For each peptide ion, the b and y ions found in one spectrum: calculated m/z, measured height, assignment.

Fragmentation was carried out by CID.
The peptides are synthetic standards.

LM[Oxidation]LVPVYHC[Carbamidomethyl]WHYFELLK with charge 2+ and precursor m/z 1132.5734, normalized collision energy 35
-----
m=374.211;h=20 (b3)
m=473.279;h=8 (b4)
m=485.265;h=2 (b8(2+))
m=502.324;h=2 (y4)
m=565.280;h=2 (b9(2+))
m=568.300;h=1 (y8(2+))
m=648.316;h=2 (y9(2+))
m=649.392;h=4 (y5)
m=669.400;h=6 (b6)
m=716.845;h=2 (y10(2+))
m=798.377;h=12 (y11(2+))
m=808.381;h=7 (b12(2+))
m=812.455;h=12 (y6)
m=832.464;h=6 (b7)
m=847.911;h=6 (y12(2+))
m=881.915;h=3 (b13(2+))
m=896.437;h=100 (y13(2+))
m=945.972;h=33 (y14(2+))
m=949.514;h=4 (y7)
m=969.523;h=9 (b8)
m=1002.979;h=51 (b15(2+))
m=1059.521;h=43 (b16(2+))
m=1295.624;h=11 (y9)
m=1315.633;h=3 (b10)
m=1432.683;h=25 (y10)
m=1452.692;h=8 (b11)
m=1595.746;h=19 (y11)
m=1615.755;h=4 (b12)
m=1694.815;h=2 (y12)
m=1791.868;h=80 (y13)
m=1890.936;h=1 (y14)
m=1891.866;h=5 (b14)
-----

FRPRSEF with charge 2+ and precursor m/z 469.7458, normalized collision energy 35
-----
m=166.086;h=10 (y1)
m=279.169;h=5 (b4(2+))
m=304.177;h=9 (b2)
m=322.685;h=4 (b5(2+))
m=382.161;h=1 (y3)
m=387.206;h=23 (b6(2+))
m=396.212;h=100 (y6(2+))
m=557.331;h=1 (b4)
m=635.315;h=25 (y5)
m=773.405;h=5 (b6)
m=791.416;h=1 (y6)
-----

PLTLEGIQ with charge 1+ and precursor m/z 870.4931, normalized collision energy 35
-----
m=312.192;h=2 (b3)
m=425.276;h=4 (b4)
m=446.225;h=3 (y4)
m=554.318;h=36 (b5)
m=559.309;h=4 (y5)
m=611.340;h=30 (b6)
m=660.356;h=5 (y6)
m=724.424;h=100 (b7)
-----